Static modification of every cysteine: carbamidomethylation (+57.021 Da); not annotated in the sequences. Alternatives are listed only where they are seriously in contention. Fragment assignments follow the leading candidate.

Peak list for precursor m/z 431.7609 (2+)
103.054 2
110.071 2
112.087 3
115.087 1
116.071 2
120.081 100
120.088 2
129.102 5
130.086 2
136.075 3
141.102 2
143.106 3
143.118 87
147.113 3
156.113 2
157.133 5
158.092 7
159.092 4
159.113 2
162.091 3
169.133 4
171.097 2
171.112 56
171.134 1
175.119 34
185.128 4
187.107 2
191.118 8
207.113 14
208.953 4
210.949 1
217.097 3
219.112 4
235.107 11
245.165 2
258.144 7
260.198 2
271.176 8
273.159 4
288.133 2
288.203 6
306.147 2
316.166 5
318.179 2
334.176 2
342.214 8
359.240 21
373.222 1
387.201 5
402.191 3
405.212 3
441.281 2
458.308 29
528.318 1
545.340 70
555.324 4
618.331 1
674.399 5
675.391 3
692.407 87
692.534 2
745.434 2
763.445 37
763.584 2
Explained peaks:
imm. F 120.081
a2 143.118
y6 692.407
y5 545.340
b2 171.112
y7 763.445
y1 175.119
y4 458.308
y3 359.240
internal FS-28 207.113
internal FS 235.107
y3-17 342.214
internal AF-28 191.118
y2-17 271.176
internal SVA 258.144
y1-17 158.092
y2 288.203
y6-18 674.399
internal FSV-18 316.166
internal AL-28 157.133
b4-18 387.201
internal AF 219.112
internal AL 185.128
b4 405.212
imm. R-17 112.087
internal FS-18 217.097
internal SV-28 159.113
internal FSV 334.176
internal SV 187.107
internal AFS-18 288.133
b3 318.179
y4-17 441.281
y7-18 745.434
internal AFS 306.147
y5-17 528.318
y7-18(2+) 373.222
Proposed peptide: VAFSVALR
Certainty: 0.99
Calculated mass: 861.5072 Da; Share of listed intensity explained: 90%; Bonds covered: 7 of 7; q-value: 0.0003; Protein match: Complement C1q-like protein 2 (LOC106563105, A0A1S3KZ01); Protein's organism: Salmo salar; Observed mass: 861.507 Da

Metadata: Species of origin: Salmo salar. The sample: material: blood serum. The proteins were cleaved with trypsin. The mass spectrometer used was Q Exactive, with HCD as the fragmentation method.